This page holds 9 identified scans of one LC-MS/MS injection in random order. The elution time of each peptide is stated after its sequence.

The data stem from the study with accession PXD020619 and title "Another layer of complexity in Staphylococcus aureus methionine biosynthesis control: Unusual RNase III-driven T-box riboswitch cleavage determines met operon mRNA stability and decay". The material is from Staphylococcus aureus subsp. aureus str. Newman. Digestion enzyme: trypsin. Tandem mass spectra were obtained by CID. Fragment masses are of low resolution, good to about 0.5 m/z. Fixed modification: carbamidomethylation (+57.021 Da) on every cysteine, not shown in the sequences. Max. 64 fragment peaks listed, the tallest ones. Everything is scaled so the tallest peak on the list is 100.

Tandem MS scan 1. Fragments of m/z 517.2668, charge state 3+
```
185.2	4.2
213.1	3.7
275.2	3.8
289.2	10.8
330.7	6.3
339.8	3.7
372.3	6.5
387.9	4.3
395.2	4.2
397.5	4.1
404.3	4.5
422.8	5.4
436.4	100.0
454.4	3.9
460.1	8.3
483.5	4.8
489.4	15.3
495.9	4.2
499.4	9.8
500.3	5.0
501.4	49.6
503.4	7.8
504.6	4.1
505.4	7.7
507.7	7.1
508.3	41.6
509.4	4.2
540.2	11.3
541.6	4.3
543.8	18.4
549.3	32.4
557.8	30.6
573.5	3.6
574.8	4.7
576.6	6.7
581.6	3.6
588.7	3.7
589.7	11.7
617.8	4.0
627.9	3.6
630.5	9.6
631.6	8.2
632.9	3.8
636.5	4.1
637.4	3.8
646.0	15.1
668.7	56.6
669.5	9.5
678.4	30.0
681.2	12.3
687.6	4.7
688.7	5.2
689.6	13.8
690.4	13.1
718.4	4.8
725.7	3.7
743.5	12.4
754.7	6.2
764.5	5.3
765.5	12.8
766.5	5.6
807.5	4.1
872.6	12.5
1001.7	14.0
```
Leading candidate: VAKTDDLEELFNR - almost certain
Peak labels:
289.2	y2
404.3	y6^2+
436.4	y3
501.4	b9^2+
549.3	y4
557.8	b10^2+
630.5	b6
678.4	y5
688.7	b12^2+
743.5	b7
807.5	y6
872.6	b8
1001.7	b9
Retention time: 94.1 min

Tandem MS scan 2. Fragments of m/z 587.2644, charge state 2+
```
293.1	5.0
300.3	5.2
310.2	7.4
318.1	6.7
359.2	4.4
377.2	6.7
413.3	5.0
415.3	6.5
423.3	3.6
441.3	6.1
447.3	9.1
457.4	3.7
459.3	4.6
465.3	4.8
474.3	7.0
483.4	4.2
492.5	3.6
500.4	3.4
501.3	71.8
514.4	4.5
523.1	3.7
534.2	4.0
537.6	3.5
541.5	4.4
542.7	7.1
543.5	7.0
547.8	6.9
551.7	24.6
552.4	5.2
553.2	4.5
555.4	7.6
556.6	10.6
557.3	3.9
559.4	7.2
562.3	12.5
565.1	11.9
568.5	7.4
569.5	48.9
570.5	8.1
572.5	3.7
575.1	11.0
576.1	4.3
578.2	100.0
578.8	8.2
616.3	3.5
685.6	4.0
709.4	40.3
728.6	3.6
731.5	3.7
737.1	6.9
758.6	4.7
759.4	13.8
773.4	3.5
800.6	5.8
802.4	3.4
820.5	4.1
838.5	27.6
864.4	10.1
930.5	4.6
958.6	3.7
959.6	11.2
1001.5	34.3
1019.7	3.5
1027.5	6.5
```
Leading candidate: ATYEFDHYK - almost certain
Peak labels:
310.2	y2
447.3	y3
465.3	b4
501.3	y7^2+
551.7	y8^2+
562.3	y4
578.2	parent-H2O^2+
709.4	y5
820.5	y6-H2O
838.5	y6
864.4	b7
1001.5	y7
1027.5	b8
Retention time: 50.4 min

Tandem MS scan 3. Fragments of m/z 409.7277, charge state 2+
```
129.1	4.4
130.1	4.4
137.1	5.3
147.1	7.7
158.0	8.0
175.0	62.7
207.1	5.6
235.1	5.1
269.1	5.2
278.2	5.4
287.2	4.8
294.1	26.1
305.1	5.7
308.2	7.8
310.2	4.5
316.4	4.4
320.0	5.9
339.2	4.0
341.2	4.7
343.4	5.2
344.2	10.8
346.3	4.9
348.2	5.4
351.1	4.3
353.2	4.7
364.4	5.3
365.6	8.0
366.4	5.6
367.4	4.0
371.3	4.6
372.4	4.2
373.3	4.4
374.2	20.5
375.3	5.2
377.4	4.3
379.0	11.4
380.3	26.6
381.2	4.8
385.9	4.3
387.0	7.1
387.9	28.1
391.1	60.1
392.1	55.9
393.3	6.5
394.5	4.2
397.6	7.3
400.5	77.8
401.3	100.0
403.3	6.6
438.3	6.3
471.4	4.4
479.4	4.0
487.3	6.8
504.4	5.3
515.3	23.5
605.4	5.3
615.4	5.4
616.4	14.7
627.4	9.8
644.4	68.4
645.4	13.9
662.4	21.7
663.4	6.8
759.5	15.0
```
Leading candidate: RGTTVER - almost certain
Peak labels:
129.1	a1
175.0	y1
294.1	y5-H2O^2+
400.5	parent-H2O^2+
403.3	y3
504.4	y4
515.3	b5
605.4	y5
616.4	a6
627.4	b6-NH3
644.4	b6
645.4	b6 M+1
662.4	y6
663.4	y6 M+1
Retention time: 12.3 min

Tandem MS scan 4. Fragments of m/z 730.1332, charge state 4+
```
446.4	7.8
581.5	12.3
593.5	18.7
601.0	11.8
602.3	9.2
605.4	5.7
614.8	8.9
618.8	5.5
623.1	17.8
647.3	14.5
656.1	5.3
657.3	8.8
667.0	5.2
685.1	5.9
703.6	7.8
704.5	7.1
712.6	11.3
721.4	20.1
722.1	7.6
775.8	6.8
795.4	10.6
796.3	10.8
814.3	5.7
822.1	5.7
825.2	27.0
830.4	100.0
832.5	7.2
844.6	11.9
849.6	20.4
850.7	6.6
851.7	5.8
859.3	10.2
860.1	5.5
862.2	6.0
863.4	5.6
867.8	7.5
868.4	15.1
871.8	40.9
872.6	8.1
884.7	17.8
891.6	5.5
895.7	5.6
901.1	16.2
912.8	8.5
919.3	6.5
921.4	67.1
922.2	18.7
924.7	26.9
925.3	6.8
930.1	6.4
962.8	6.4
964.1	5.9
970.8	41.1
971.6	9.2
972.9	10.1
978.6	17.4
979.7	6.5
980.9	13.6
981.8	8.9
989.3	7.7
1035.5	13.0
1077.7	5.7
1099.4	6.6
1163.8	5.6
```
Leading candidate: MRSNILELNEQGIKDVVEQQFEVAK - almost certain
Peak labels:
446.4	y4
593.5	y5
601.0	b10^2+
602.3	b5
721.4	y6
795.4	y14^2+
825.2	b21^3+
832.5	y7-NH3
844.6	b7
849.6	y7
850.7	y7 M+1
871.8	b15^2+
901.1	b23^3+
921.4	b16^2+
970.8	b17^2+
978.6	y8
979.7	y8 M+1
1035.5	b18^2+
1077.7	y9
1099.4	b19^2+
Retention time: 125.1 min

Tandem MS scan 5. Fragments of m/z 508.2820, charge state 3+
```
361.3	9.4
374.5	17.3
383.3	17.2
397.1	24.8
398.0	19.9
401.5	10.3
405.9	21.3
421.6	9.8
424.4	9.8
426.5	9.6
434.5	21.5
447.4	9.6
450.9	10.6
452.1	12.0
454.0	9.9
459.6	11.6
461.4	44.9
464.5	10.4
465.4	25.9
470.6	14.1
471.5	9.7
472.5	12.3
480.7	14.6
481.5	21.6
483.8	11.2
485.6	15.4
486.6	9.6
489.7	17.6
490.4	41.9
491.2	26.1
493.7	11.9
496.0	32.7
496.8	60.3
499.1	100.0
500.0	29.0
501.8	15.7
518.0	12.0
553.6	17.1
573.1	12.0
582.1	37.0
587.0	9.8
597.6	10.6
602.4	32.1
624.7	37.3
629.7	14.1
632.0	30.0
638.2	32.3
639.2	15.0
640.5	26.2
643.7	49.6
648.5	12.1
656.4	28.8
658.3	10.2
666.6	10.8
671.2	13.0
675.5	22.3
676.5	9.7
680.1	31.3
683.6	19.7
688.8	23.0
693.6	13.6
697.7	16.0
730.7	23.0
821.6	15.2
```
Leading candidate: ERELQHQIQLTK - almost certain
Peak labels:
361.3	y3
397.1	b6^2+ or b3-H2O
434.5	y7^2+
461.4	b7^2+
518.0	b8^2+
582.1	b9^2+
602.4	y5
656.4	b5
680.1	b11-H2O^2+
697.7	y11^2+
Retention time: 42.6 min

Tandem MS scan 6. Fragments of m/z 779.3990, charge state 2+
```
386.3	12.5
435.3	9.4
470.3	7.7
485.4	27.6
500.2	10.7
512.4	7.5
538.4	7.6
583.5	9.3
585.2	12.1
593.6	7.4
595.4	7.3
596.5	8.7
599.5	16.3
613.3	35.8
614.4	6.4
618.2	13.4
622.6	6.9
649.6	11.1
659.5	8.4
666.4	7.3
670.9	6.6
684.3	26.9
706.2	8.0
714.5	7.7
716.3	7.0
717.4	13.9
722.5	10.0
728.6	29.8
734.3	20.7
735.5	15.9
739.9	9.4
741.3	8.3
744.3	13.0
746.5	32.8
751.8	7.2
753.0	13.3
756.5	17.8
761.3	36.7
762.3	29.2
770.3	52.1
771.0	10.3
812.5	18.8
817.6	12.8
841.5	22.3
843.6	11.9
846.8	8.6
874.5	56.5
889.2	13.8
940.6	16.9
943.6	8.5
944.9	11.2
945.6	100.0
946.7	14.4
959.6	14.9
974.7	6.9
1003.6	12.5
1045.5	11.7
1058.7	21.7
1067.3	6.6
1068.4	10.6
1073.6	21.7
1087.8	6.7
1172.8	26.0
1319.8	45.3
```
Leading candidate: THFNIAGAFNPNVR - almost certain
Peak labels:
386.3	b3
485.4	y4
500.2	b4
595.4	b5-H2O
596.5	b5-NH3
599.5	y5
613.3	b5
614.4	b5 M+1
666.4	b6-H2O
684.3	b6
746.5	y6
770.3	parent-H2O^2+
812.5	b8
817.6	y7
874.5	y8
945.6	y9
946.7	y9 M+1
959.6	b9
1058.7	y10
1073.6	b10
1172.8	y11
1319.8	y12
Retention time: 76.2 min

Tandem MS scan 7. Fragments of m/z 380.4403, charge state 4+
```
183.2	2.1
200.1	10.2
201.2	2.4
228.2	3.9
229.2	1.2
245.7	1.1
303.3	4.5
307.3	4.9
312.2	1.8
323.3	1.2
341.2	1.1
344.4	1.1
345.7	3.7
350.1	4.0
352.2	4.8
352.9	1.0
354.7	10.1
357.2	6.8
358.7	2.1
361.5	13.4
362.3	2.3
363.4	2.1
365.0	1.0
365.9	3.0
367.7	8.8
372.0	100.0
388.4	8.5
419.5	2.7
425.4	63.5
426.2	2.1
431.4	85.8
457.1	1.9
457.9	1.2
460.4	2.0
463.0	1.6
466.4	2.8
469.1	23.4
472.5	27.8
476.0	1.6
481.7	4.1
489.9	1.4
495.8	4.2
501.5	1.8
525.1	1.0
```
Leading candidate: NLENEGKEDKASGK - almost certain
Peak labels:
200.1	a2
228.2	b2
357.2	b3
367.7	y7^2+
388.4	y11^3+
431.4	y12^3+
469.1	y13^3+
472.5	y5-H2O
Retention time: 17.0 min

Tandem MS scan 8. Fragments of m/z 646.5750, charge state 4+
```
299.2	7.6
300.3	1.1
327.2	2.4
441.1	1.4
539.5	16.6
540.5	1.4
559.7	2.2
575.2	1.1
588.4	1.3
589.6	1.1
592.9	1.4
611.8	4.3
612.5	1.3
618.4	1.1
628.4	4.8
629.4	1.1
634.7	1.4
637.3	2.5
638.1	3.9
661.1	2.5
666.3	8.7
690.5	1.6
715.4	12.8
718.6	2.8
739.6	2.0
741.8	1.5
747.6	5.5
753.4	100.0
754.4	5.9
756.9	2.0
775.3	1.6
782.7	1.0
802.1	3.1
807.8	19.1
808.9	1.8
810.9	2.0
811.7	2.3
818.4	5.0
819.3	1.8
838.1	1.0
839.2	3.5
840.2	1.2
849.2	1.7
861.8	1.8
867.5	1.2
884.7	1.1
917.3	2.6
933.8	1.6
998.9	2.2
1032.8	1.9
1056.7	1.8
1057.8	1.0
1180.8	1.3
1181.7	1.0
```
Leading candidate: YYNFYGVGALDKDPIKTGAEYAK - almost certain
Peak labels:
299.2	a2
327.2	b2
539.5	y10^2+
611.8	y18^3+
661.1	y12^2+
666.3	y19^3+
715.4	y20^3+
718.6	y13^2+
753.4	y21^3+
807.8	y22^3+
839.2	y16^2+
917.3	y18^2+
998.9	y19^2+
Retention time: 96.8 min

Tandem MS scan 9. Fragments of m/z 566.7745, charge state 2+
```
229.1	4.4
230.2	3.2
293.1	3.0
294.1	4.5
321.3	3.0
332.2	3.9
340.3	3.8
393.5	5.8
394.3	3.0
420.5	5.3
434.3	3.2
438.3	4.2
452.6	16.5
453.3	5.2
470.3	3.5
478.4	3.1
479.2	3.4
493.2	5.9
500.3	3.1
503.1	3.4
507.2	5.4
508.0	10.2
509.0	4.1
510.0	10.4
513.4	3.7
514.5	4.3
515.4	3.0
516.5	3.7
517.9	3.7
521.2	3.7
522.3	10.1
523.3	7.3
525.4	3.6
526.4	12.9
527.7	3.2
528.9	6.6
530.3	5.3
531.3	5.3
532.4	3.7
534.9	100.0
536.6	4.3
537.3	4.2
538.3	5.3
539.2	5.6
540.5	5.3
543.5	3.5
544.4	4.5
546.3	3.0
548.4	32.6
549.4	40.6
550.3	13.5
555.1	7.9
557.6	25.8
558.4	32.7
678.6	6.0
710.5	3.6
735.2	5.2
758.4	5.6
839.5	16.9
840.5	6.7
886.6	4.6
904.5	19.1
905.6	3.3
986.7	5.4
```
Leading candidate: NNPERVEM(ox)K - almost certain
Peak labels:
229.1	b2
438.3	b4-NH3
510.0	y8^2+
522.3	y4
557.6	parent-H2O^2+
678.6	y5
710.5	b6
839.5	b7
840.5	b7 M+1
886.6	y7-H2O
904.5	y7
905.6	y7 M+1
986.7	b8
Retention time: 15.8 min